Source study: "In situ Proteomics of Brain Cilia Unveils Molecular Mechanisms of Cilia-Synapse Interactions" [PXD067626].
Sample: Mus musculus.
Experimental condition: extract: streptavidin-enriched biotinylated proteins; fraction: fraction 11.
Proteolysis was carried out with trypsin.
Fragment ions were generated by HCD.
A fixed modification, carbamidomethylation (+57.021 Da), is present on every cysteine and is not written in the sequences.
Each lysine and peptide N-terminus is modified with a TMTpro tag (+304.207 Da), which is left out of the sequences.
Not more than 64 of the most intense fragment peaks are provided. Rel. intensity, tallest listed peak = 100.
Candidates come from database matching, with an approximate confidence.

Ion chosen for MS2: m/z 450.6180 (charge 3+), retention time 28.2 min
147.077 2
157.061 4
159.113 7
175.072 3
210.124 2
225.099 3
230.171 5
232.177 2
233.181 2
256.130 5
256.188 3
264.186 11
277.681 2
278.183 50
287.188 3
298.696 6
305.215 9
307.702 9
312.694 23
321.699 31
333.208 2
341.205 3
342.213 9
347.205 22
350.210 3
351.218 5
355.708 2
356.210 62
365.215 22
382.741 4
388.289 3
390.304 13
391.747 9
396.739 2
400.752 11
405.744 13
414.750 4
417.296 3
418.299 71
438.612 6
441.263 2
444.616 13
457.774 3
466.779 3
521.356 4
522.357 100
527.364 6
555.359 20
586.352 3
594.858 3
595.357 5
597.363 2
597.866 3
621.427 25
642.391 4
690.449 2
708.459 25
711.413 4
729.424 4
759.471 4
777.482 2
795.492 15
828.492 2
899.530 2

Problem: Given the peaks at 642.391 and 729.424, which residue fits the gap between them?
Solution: The spacing comes out at 87.033. That corresponds to serine (S), residue mass 87.032.

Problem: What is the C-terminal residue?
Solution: The residue is lysine (K).

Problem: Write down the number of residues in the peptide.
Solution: The peptide is 7 residues long.

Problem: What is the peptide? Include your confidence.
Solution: IHSSVAK, probability 0.99

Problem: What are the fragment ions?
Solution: y2 = 522.357, b1 = 418.299, b4-H2O++ = 356.210, b2++ = 278.183, b3++ = 321.699, y3 = 621.427, y4 = 708.459, b3-H2O++ = 312.694, b4++ = 365.215, b2 = 555.359, y5 = 795.492, b5-H2O++ = 405.744, prec-H2O+++ = 444.616, a1 = 390.304, tag ion = 305.215, a2 = 527.364, b4 = 729.424, int. SS-H2O = 157.061, b5++ = 414.750, b4-H2O = 711.413, b3 = 642.391, y6++ = 466.779, int. HS = 225.099, y6-H2O++ = 457.774, int. SS = 175.072, y5-H2O = 777.482, b6 = 899.530, int. SS-CO = 147.077, y4-H2O = 690.449, b6-H2O++ = 441.263, b5 = 828.492

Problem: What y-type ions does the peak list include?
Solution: y2, y3, y4, y5 and y6.